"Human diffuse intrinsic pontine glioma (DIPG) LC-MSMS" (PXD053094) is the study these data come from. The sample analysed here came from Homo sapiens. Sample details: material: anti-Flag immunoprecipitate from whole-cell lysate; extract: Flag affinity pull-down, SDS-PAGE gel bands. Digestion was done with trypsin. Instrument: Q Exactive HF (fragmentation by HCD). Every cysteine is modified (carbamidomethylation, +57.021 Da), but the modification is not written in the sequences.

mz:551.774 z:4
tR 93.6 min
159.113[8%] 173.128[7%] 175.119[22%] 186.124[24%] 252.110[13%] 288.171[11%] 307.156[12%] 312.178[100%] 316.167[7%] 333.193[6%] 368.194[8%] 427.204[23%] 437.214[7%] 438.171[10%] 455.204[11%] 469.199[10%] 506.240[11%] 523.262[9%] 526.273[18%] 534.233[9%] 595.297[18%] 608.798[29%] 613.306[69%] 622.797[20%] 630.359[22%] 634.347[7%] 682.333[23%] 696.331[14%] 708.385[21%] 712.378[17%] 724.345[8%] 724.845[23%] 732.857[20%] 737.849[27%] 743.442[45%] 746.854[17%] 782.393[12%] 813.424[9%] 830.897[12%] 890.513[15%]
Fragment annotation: y2+ = 312.178, y5+ = 613.306, y3+ = 427.204, y1+ = 175.119, y4+ = 526.273, y5-H2O+ = 595.297, y6+ = 712.378, y5++ = 307.156, y7+ = 813.424, y18++++ = 523.262, y11++ = 634.347
Putative peptide: NNEDISIIPPLFTVSVDHR with a calcium ion in place of two protons (+37.947 Da); the site is not settled - low
Observed mass: 2203.067 Da